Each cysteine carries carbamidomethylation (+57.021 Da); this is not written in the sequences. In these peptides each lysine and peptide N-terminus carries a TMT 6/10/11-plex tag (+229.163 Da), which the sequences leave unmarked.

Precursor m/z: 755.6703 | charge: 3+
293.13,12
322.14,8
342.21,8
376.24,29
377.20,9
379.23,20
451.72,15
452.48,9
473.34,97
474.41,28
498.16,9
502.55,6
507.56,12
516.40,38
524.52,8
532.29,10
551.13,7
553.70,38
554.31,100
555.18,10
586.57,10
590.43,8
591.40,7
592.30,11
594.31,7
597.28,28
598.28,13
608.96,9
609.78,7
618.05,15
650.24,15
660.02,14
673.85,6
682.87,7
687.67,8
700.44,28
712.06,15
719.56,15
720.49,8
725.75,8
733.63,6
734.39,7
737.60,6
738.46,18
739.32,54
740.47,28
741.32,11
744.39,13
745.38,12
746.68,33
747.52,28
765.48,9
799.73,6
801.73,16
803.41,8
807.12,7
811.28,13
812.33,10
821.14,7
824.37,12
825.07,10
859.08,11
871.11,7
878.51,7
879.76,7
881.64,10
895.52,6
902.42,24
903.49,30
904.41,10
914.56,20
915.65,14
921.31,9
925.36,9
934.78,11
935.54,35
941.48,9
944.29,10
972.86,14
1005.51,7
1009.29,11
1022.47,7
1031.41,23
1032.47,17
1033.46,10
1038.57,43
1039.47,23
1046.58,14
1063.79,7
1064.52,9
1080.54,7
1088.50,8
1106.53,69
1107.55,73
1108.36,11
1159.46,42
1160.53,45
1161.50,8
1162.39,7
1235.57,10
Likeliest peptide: SDCFYEQPDEDGTLGFR (near certain, 99%)
Elemental formula: C95[13C]4H142N23[15N]O35S
Calculated monoisotopic mass: 2263.9895 Da
Error: -0.2 ppm
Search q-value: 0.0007
Source protein: 3'-5' exoribonuclease HELZ2 (HELZ2, Q9BYK8)
Measured neutral mass: 2263.989 Da
Matched peaks: y2 at 322.14, y3 at 379.23, b6++ at 516.40, y10++ at 553.70, b3 at 592.30, y11++ at 618.05, y6 at 650.24, b4 at 739.32, b4 isotope at 740.47, y7 at 765.48, b13-H2O++ at 878.51, b5 at 902.42, b6 at 1031.41, b6 isotope at 1032.47, y10-H2O at 1088.50, y10 at 1106.53, b7 at 1159.46

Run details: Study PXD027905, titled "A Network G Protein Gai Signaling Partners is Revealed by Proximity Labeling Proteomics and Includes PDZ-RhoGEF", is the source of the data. Taxon: Homo sapiens. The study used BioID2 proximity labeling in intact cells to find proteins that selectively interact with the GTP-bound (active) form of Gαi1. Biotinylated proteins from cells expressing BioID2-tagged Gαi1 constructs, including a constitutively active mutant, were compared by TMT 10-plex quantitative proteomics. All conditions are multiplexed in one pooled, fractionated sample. Peptides were produced with trypsin as the protease. Spectra were recorded on Orbitrap Fusion using CID fragmentation. Expect fragment mass errors of up to 0.5 m/z.